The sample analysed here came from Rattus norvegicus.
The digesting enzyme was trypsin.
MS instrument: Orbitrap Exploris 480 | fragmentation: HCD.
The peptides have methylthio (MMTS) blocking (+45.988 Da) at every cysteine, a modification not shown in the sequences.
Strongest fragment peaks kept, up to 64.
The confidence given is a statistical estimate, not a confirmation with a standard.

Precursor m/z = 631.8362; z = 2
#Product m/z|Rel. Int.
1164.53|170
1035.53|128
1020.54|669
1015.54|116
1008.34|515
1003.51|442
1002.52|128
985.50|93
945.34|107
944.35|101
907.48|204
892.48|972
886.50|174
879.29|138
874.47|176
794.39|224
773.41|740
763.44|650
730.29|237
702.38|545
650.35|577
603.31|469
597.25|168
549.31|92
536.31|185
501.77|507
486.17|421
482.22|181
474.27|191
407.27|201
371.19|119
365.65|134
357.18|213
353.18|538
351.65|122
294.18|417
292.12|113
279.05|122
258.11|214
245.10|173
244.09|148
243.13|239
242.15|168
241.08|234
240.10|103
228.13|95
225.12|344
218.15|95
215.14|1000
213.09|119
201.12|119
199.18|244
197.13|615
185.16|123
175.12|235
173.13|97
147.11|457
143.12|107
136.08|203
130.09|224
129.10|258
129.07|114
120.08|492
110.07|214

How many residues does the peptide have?
Peptide length = 10 residues.

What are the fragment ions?
147.11 = y1, 294.18 = y2, 407.27 = y3, 536.31 = y4, 650.35 = y5, 763.44 = y6, 892.48 = y7, 1020.54 = y8, 243.13 = b2, 371.19 = b3, 129.10 = y1-H2O, 130.09 = y1-NH3, 874.47 = y7-H2O, 1002.52 = y8-H2O, 1003.51 = y8-NH3, 501.77 = y8-H2O 2+, 225.12 = b2-H2O, 353.18 = b3-H2O, 482.22 = b4-H2O, 215.14 = a2, 228.13 = internal-LN, 240.10 = internal-QE-H2O, 242.15 = internal-LQ, 244.09 = internal-NE, 258.11 = internal-QE, 357.18 = internal-ELN, 120.08 = immonium F

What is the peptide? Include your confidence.
ELQELNELFK
How sure: 0.99
Competing matches: none close